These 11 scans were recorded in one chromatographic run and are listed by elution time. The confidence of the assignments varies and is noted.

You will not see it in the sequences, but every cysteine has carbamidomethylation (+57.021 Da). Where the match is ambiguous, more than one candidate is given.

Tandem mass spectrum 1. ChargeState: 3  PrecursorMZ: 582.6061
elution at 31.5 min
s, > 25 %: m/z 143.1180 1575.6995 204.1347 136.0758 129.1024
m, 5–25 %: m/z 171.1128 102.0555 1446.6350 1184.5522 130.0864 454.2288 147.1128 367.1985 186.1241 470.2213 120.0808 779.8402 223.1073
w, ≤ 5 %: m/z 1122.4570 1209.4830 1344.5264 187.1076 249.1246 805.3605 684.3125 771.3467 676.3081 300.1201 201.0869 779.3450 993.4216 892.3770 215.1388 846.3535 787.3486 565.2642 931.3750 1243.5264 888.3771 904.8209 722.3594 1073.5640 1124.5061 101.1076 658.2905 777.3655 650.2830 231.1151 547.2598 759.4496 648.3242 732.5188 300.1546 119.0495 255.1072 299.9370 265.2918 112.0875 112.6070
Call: GLEFDRQESTESYGK (99%)
Monoisotopic mass: 1744.7904 Da
Source protein: DNA-directed RNA polymerase subunit alpha (rpoA, S6A255)
Assigned peaks: 101.1076 (immonium K); 102.0555 (immonium E); 112.0875 (immonium R-NH3); 120.0808 (immonium F); 129.1024 (y1-H2O); 130.0864 (y1-NH3); 136.0758 (immonium Y); 143.1180 (a2); 147.1128 (y1); 171.1128 (b2); 186.1241 (y2-H2O); 187.1076 (y2-NH3); 204.1347 (y2); 300.1546 (b3); 367.1985 (y3); 454.2288 (y4); 547.2598 (int FDRQ); 565.2642 (y5-H2O); 650.2830 (y11(2+)); 684.3125 (y6); 771.3467 (y7); 779.3450 (y13-H2O(2+)); 779.8402 (y13-NH3(2+)); 1184.5522 (y10); 1446.6350 (y12); 1575.6995 (y13)

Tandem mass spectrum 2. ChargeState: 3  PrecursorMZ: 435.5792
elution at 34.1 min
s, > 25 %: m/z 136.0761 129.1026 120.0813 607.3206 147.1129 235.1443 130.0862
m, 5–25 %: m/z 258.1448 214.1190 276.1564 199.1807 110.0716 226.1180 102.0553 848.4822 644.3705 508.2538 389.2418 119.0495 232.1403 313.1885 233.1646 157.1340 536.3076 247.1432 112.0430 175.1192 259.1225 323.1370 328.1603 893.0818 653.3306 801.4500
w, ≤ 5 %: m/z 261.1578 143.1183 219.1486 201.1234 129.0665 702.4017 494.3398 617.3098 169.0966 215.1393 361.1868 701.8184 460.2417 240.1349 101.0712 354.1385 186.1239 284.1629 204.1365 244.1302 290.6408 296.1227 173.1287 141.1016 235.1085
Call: VNDKVNVFIEK (99%)
Monoisotopic mass: 1303.7136 Da
Source protein: Cytidylate kinase (cmk, S6A0W4)
Assigned peaks: 102.0553 (immonium E); 120.0813 (immonium F); 129.1026 (y1-H2O); 130.0862 (y1-NH3); 147.1129 (y1); 186.1239 (a2); 214.1190 (b2); 258.1448 (y2-H2O); 276.1564 (y2); 313.1885 (int VNV); 361.1868 (int NVF); 389.2418 (y3); 536.3076 (y4); 653.3306 (b6-NH3); 848.4822 (y7)

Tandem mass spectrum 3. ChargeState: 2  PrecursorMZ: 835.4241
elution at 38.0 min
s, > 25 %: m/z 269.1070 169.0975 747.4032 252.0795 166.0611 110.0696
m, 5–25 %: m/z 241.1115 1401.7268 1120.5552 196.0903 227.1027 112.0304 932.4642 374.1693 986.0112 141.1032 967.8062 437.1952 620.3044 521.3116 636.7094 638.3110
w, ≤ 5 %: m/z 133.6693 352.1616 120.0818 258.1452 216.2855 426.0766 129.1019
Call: MHPAITSNAPEFVQK (90%)
Monoisotopic mass: 1668.8294 Da
Source protein: Pyruvate ferredoxin/flavodoxin oxidoreductase (TPE_0803, S6A867)
Assigned peaks: 110.0696 (immonium H); 120.0818 (immonium F); 129.1019 (y1-H2O); 141.1032 (int PA-CO); 169.0975 (int PA); 227.1027 (int PE); 241.1115 (a2); 258.1452 (y2-NH3); 269.1070 (b2); 374.1693 (int PEF); 437.1952 (b4); 521.3116 (y4); 747.4032 (y6); 1120.5552 (y10); 1401.7268 (y13)

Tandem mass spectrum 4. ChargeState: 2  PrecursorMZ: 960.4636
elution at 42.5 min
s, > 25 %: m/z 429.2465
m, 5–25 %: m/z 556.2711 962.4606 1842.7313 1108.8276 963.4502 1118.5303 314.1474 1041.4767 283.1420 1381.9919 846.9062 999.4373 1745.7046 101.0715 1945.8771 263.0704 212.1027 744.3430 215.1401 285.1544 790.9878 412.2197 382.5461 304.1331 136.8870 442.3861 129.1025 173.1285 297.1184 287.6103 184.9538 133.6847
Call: LEQNAVM[Oxidation]GVFAEGEPNAK (90%)
Monoisotopic mass: 1918.9095 Da
Source protein: ABC transporter substrate-binding protein (TPE_1665, S5ZNJ6)
Assigned peaks: 101.0715 (immonium Q); 129.1025 (y1-H2O); 212.1027 (int PN); 215.1401 (a2); 285.1544 (int NAV); 304.1331 (int VM[Oxidation]G); 314.1474 (int QNA); 412.2197 (y4-NH3); 429.2465 (y4); 556.2711 (b5); 744.3430 (y7); 962.4606 (y9); 1118.5303 (y11)

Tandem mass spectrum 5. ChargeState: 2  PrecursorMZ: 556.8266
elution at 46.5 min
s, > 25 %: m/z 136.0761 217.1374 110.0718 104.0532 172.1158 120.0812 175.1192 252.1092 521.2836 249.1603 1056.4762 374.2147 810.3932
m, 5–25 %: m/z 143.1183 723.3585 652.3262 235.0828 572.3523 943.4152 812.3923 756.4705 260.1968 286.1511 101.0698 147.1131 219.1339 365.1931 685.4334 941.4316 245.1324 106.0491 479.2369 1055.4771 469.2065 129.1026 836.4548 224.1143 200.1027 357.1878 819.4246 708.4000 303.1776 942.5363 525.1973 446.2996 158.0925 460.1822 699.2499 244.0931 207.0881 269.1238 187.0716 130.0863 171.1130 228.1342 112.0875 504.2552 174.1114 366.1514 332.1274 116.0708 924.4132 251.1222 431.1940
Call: GIGEAIAVNLR (90%)
Monoisotopic mass: 1111.6350 Da
Source protein: Acetyl-coenzyme A carboxylase carboxyl transferase subunit alpha (accA, S6A148)
Assigned peaks: 112.0875 (immonium R-NH3); 143.1183 (a2); 158.0925 (y1-NH3); 171.1130 (b2); 175.1192 (y1); 228.1342 (b3); 572.3523 (y5); 685.4334 (y6); 756.4705 (y7); 942.5363 (y9)
Probable co-eluting peptide: MIINHNMSAMFAQR/3 at m/z 555.27, with 245.1324 (b2); 303.1776 (y2); 374.2147 (y3); 521.2836 (y4); 652.3262 (y5); 723.3585 (b6); 810.3932 (y7); 941.4316 (b8); 1055.4771 (y9)

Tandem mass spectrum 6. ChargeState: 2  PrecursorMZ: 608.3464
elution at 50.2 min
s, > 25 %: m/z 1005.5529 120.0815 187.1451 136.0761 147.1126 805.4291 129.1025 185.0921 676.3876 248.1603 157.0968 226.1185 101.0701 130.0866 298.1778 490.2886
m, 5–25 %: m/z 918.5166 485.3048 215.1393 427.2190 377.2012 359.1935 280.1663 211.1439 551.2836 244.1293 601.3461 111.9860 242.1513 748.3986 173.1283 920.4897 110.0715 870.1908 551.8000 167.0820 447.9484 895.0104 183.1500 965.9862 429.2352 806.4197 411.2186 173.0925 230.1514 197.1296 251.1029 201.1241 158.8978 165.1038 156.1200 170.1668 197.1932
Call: IPSIESVIETK (99%)
Monoisotopic mass: 1214.6758 Da
Source protein: DEAD/DEAH box helicase (TPE_2131, S5ZW85)
Assigned peaks: 129.1025 (y1-H2O); 130.0866 (y1-NH3); 147.1126 (y1); 183.1500 (a2); 211.1439 (b2); 230.1514 (y2-H2O); 248.1603 (y2); 280.1663 (b3-H2O); 298.1778 (b3); 359.1935 (y3-H2O); 377.2012 (y3); 427.2190 (int PSIE); 429.2352 (int IESV); 490.2886 (y4); 551.8000 (y10(2+)); 676.3876 (y6); 805.4291 (y7); 918.5166 (y8); 1005.5529 (y9)

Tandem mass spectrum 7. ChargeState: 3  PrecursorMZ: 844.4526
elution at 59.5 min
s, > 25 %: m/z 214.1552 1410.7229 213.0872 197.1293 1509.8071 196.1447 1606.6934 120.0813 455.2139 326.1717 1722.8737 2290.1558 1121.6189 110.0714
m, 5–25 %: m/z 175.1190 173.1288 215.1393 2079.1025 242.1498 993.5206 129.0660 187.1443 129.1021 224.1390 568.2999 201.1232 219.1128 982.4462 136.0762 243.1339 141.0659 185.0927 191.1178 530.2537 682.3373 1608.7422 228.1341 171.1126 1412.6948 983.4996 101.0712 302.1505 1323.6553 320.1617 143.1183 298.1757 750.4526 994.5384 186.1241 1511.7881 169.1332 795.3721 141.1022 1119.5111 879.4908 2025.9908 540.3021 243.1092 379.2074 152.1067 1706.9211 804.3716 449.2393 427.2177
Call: QLPDIEINVVSSDKNETTFIIR (90%)
Monoisotopic mass: 2530.3279 Da
Source protein: Peptidase S9 prolyl oligopeptidase active sitedomain-containing protein (TPE_2272, S6A4T1)
Assigned peaks: 101.0712 (a1); 120.0813 (immonium F); 175.1190 (y1); 214.1552 (a2); 224.1390 (b2-H2O); 242.1498 (b2); 326.1717 (int LPD); 455.2139 (int PDIE); 568.2999 (int PDIEI); 682.3373 (int PDIEIN); 750.4526 (y6); 879.4908 (y7); 983.4996 (b18-H2O(2+)); 993.5206 (y8); 1121.6189 (b10); 1410.7229 (b13); 1509.8071 (y13); 1722.8737 (y15); 2290.1558 (y20)
Probable co-eluting peptide: FATLAVSLGDAETLIQHPASMTHSTYTPEER/4 at m/z 844.17, with 219.1128 (b2); 320.1617 (b3); 530.2537 (y4); 982.4462 (y8); 1119.5111 (y9)

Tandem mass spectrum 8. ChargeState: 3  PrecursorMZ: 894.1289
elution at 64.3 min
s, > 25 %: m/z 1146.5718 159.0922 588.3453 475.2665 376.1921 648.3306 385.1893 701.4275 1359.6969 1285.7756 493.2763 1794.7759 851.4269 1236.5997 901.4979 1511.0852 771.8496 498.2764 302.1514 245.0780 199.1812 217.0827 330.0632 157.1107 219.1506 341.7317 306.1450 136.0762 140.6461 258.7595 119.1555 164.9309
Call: IIEHVEEITDGVSLDEAEIIVSGGR (90%)
Monoisotopic mass: 2679.3603 Da
Source protein: Electron transfer flavoprotein subunit alpha (TPE_1253, S5ZZM0)
Assigned peaks: 199.1812 (a2); 376.1921 (y4); 475.2665 (y5); 493.2763 (b4); 588.3453 (y6); 701.4275 (y7); 901.4979 (y9); 1236.5997 (b11)

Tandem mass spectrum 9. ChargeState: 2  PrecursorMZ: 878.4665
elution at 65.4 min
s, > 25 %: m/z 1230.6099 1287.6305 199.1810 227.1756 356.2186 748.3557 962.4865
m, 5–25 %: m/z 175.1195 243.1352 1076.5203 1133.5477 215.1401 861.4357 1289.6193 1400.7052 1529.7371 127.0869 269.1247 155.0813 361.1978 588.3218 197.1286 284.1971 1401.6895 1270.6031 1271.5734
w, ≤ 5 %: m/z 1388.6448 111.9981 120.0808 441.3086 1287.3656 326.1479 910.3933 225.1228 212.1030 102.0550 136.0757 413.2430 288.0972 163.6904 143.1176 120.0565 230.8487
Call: LLEIGPGNTLCNLWR (99%)
Monoisotopic mass: 1754.9138 Da
Source protein: Malonyl CoA-acyl carrier protein transacylase (TPE_2031, S5ZW09)
Assigned peaks: 102.0550 (immonium E); 127.0869 (int GP-CO); 155.0813 (int GP); 175.1195 (y1); 197.1286 (int TL-H2O); 199.1810 (a2); 212.1030 (int GPG); 215.1401 (int TL); 225.1228 (int LE-H2O); 227.1756 (b2); 243.1352 (int LE); 269.1247 (int PGN); 326.1479 (int GPGN); 356.2186 (b3); 361.1978 (y2); 588.3218 (y4); 748.3557 (y5); 861.4357 (y6); 962.4865 (y7); 1076.5203 (y8); 1133.5477 (y9); 1230.6099 (y10); 1270.6031 (y11-NH3); 1287.6305 (y11); 1400.7052 (y12); 1529.7371 (y13)

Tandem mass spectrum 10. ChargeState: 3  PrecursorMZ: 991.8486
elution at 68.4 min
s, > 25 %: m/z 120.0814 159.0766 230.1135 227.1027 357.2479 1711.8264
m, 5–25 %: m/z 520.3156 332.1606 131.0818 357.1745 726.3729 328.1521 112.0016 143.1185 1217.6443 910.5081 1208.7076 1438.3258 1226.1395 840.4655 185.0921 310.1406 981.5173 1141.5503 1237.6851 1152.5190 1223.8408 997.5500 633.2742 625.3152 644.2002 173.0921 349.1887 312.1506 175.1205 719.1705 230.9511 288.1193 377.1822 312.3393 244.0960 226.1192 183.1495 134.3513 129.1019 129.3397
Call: SAAFFGIENLVLTEEDKQAAITTSVYR (90%)
Monoisotopic mass: 2972.5131 Da
Source protein: RNA methyltransferase (TPE_0423, S6A7Z0)
Assigned peaks: 120.0814 (immonium F); 131.0818 (a2); 159.0766 (b2); 175.1205 (y1); 230.1135 (b3); 349.1887 (a4); 357.1745 (int IEN); 377.1822 (b4); 726.3729 (y6); 910.5081 (y8); 981.5173 (y9); 1237.6851 (y11); 1711.8264 (y15)

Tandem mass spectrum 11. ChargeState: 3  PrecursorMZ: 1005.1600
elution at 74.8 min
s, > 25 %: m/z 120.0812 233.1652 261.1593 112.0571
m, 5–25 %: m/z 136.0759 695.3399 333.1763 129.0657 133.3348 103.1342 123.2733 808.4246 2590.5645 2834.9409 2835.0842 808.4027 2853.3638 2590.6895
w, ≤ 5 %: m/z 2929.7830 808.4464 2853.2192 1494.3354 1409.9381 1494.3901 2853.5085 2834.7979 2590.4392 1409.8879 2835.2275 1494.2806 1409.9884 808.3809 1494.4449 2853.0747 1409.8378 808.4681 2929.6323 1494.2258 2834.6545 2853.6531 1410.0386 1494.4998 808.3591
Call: FILNSSQFQSGTFGTGLYEQLFNTGEK (60%)
Assigned peaks: 120.0812 (immonium F); 136.0759 (immonium Y); 233.1652 (a2); 261.1593 (b2); 333.1763 (y3); 695.3399 (y6); 808.4246 (y7)

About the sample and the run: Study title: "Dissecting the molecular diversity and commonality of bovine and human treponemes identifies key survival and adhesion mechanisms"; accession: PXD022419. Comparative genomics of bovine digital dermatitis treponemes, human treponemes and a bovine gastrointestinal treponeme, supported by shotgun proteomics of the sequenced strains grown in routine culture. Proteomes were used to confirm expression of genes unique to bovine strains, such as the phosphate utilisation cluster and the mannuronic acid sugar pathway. Recorded for this sample: organism: Treponema pedis; material: cell pellet. The proteins underwent trypsin digestion. The data come from Q Exactive.